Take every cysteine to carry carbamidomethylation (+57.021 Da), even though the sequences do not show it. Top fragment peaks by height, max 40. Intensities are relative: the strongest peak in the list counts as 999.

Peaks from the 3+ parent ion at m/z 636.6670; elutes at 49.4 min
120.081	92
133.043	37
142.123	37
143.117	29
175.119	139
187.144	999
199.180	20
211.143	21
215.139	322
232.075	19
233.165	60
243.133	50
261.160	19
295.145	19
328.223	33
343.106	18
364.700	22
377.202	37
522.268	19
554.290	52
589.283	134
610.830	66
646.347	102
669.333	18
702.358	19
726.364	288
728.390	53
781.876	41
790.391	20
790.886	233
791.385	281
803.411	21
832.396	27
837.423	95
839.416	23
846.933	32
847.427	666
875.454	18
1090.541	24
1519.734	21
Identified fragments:
175.119 → y1
522.268 → y4
669.333 → y5
837.423 → y7
554.290 → y9^2+
610.830 → y10^2+
646.347 → y11^2+
726.364 → y12^2+
790.886 → y13^2+
847.427 → y14^2+
215.139 → b2
328.223 → b3
1090.541 → y9-NH3
781.876 → y13-H2O^2+
187.144 → a2
232.075 → internal CA
243.133 → internal LQ[+0.9840]
295.145 → internal FF
120.081 → immonium F
133.043 → immonium C(cam)
791.385 → y13^2+ M+1
Rank 1: TILQ[+0.9840]CALNRPAFFAER
Estimated confidence: high
Calculated mass: 1906.9724 Da
Precursor mass error: +3.6 ppm
Cleavages seen: 10 of 15
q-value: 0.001

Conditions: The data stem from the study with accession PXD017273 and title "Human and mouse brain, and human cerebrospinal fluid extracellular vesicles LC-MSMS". The study's record names Homo sapiens and Mus musculus. Experimental condition: material: cerebrospinal fluid extracellular vesicles; extract: phosphatidylserine affinity capture (MagCapture), in-gel digestion. Cleaved with trypsin. Instrument = Q Exactive HF; fragmentation = HCD.